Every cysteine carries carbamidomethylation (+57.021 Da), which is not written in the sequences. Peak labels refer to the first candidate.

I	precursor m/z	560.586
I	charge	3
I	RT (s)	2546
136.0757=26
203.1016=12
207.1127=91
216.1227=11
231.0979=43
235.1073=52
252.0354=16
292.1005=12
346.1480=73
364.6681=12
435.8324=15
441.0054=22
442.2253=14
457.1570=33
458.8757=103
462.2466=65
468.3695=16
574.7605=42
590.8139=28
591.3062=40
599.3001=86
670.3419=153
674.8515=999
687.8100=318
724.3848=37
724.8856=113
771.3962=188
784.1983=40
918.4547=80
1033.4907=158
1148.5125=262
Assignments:
m/z 462.2466: y3
m/z 599.3001: y4
m/z 670.3419: y5
m/z 771.3962: y6
m/z 918.4547: y7
m/z 1033.4907: y8
m/z 1148.5125: y9
m/z 574.7605: y9(2+)
m/z 687.8100: y11(2+)
m/z 458.8757: y11(3+)
m/z 235.1073: b2
m/z 207.1127: a2
m/z 457.1570: internal-PEDD
m/z 136.0757: immonium Y
Candidates, best first:
1. AYAPEDDFTAHWTR	0.99
Theoretical neutral mass: 1678.7376 Da | Bonds covered: 9 of 13 | Protein match: Levansucrase (sacB, A0AAI9EJJ2) | Location: 46-59 | Species: Clavibacter nebraskensis | Measured neutral mass: 1678.736 Da

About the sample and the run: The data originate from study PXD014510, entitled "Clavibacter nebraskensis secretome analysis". Biological source: Clavibacter nebraskensis NCPPB 2581. Secretomes of a highly aggressive and a weakly aggressive Clavibacter nebraskensis strain were compared after growth in host (corn) and non-host (tomato) xylem sap. The design crosses two strains with two xylem sap media, with biological replicates, analysed by bottom-up proteomics. The sample: material: bacterial secretome; strain: DOAB232 (weakly aggressive); medium: tomato xylem sap (non-host). Protein digestion was performed with trypsin. The instrument used was Q Exactive.